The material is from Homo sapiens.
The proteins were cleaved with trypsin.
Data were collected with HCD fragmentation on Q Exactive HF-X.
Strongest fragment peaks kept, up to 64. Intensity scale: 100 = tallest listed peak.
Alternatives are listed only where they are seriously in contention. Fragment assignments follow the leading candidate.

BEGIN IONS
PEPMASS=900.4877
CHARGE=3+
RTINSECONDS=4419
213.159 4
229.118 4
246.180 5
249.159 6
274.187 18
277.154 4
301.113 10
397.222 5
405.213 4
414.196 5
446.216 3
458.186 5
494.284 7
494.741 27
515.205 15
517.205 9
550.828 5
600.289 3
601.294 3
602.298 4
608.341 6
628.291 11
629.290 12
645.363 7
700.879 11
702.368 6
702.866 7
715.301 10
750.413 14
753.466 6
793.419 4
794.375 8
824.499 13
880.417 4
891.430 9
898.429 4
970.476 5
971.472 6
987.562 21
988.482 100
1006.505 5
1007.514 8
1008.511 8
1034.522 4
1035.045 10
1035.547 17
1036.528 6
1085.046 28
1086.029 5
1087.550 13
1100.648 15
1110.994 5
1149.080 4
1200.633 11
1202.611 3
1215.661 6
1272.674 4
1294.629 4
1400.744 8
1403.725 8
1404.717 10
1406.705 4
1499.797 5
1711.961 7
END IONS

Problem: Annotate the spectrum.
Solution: 274.187 is y2+, 794.375 is y7+, 891.430 is y8+, 446.216 is y8++, 988.482 is y9+, 494.741 is y9++, 1087.550 is y10+, 1200.633 is y11+, 753.466 is b7+, 824.499 is b8+, 987.562 is b9+, 494.284 is b9++, 1100.648 is b10+, 550.828 is b10++, 1215.661 is b11+, 608.341 is b11++, 1272.674 is b12+, 1400.744 is b13+, 700.879 is b13++, 1499.797 is b14+, 750.413 is b14++, 1711.961 is b16+, 970.476 is y9-H2O+, 971.472 is y9-NH3+, 213.159 is internal-VL, 229.118 is internal-EV, 249.159 is internal-YI-CO, 277.154 is internal-YI, 301.113 is internal-DGQ, 414.196 is internal-IDGQ

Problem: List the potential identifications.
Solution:
#1 VVLRGEVAYIDGQVLVPPGYGQDVR (confidence 99%)